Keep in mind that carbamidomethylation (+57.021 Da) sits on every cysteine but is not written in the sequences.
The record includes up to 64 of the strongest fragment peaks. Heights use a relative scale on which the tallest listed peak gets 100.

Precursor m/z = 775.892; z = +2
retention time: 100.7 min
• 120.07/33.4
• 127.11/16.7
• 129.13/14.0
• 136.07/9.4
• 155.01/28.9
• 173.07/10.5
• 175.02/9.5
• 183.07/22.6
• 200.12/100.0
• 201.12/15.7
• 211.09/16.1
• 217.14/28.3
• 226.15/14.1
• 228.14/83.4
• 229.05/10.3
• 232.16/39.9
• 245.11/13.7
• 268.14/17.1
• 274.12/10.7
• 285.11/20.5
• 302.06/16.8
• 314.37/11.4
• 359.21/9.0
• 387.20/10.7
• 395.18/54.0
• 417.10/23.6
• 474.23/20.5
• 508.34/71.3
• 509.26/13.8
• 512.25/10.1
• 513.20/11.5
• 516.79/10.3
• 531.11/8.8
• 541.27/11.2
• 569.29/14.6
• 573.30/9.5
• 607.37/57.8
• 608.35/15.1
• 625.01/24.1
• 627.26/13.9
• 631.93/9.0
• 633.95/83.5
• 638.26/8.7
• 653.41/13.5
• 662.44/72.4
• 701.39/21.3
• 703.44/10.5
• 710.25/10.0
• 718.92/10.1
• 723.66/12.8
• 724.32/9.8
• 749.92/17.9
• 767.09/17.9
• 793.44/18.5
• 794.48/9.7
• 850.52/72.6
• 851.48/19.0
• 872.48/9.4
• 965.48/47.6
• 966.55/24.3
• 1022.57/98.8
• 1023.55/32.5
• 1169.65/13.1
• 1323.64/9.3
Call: NLGPFGN(+0.98)GWVLYGR
Probability: 98%
Modifications: deamidation on N7; Elemental formula: C73H103N19O19; Calculated monoisotopic mass: 1549.7678 Da; Matched intensity: 70%; Bonds covered: 13 of 13; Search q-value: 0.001; Source protein: VOC family protein (HKX05_05165, A0A7Y7QYK0); Stretches of unproven order: none
Assigned peaks: 175.02 y1, 232.16 y2, 395.18 y3, 508.34 y4, 607.37 y5, 793.44 y6, 850.52 y7, 965.48 y8, 1022.57 y9, 1169.65 y10, 633.95 y11^2+, 1323.64 y12, 662.44 y12^2+, 718.92 y13^2+, 228.14 b2, 285.11 b3, 701.39 b7, 211.09 b2-NH3, 268.14 b3-NH3, 512.25 b5-NH3, 569.29 b6-NH3, 200.12 a2, 767.09 p-H2O^2+, 120.07 immonium F, 136.07 immonium Y, 509.26 y4 isotope, 608.35 y5 isotope, 794.48 y6 isotope, 851.48 y7 isotope, 966.55 y8 isotope, 1023.55 y9 isotope

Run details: Species in the dataset: Rhizobium sp. Leaf68 and Sphingomonas sp. Leaf257. Cell pellets lysed in urea with sonication, reduced, alkylated, trypsin digested, C18 desalted; analysed by nanoUPLC on Orbitrap Fusion Tribrid, 3% ACN/0.1% FA resolubilization. Protease used: trypsin. The measurements used Orbitrap Fusion as the mass spectrometer and HCD for fragmentation. Low-resolution MS/MS; allow 0.5 m/z on fragment masses.